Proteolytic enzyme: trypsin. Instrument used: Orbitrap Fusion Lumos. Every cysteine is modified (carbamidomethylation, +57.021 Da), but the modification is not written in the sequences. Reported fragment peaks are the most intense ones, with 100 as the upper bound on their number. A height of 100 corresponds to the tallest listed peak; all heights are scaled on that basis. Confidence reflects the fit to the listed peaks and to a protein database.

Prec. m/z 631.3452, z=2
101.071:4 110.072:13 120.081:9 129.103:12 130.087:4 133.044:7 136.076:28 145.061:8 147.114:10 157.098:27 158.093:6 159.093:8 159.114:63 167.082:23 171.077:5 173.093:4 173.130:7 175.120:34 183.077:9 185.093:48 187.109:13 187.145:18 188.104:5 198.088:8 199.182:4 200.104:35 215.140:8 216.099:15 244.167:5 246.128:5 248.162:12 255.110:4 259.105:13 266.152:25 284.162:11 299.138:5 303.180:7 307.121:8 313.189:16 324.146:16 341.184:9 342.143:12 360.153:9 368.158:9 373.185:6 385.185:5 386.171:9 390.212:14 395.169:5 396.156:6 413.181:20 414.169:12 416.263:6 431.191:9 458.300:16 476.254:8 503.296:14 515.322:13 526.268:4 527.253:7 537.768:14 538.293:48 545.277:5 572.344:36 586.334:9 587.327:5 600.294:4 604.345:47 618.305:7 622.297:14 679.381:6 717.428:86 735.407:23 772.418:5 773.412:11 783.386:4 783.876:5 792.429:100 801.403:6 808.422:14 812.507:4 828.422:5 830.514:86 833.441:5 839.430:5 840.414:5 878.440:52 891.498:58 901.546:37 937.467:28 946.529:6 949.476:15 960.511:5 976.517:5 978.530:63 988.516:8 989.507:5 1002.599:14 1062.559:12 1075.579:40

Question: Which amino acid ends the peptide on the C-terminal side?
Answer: K, lysine.

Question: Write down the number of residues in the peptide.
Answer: It has 13 residues.

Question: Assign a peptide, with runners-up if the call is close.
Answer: SVPSVGYGGPLTK
Certainty: high, 99%

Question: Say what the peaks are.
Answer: y1-H2O+ = 129.10; y1-NH3+ = 130.09; imm Y = 136.08; y1+ = 147.11; a2+ = 159.11; b2+ = 187.11; y2+ = 248.16; b3-H2O+ = 266.15; b3+ = 284.16; PSVG internal = 341.18; y4+ = 458.30; y5+ = 515.32; y11++ = 538.29; y6+ = 572.34; y7+ = 735.41; y8+ = 792.43; y9+ = 891.50; y10-H2O+ = 960.51; y10+ = 978.53; y11+ = 1075.58

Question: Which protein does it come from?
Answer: Pregnancy zone protein-like isoform X1 (LOC113922136, A0A6J2D000), residues 624 to 636.

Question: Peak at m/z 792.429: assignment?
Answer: Peak m/z 792.429 -> y8+: the last 8 residues (GYGGPLTK), charge 1+.

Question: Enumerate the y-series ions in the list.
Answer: y1, y2, y4, y5, y6, y7, y8, y9, y10 and y11.